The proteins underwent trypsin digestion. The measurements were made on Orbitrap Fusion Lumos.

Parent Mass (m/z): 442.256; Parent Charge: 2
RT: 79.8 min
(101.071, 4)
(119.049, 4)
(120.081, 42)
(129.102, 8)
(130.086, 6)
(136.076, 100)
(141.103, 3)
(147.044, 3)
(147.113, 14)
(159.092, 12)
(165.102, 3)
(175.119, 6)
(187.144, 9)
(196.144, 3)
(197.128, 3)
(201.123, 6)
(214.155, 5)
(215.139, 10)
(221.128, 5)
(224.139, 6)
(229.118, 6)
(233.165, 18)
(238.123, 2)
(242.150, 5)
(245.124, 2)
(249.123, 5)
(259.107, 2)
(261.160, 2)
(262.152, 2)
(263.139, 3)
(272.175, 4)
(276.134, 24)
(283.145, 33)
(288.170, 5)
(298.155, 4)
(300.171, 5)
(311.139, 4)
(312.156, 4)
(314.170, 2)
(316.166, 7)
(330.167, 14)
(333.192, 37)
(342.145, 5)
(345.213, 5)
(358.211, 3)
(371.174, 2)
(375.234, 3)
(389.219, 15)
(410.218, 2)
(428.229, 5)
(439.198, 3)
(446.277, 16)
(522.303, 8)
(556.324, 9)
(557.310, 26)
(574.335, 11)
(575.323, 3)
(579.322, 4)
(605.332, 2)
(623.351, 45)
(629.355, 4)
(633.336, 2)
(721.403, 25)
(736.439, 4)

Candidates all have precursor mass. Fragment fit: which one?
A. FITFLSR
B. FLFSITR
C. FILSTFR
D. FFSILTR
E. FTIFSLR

A
b and y ions matched to peaks: 7 for A, 4 for B, 4 for C, 2 for D and 5 for E.

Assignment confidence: 0.99
Ion assignments:
623.351 y5
120.081 imm. F
233.165 a2
522.303 y4
175.119 y1
736.439 y6
375.234 y3
358.211 y3-17
245.124 y2-17
261.160 b2
262.152 y2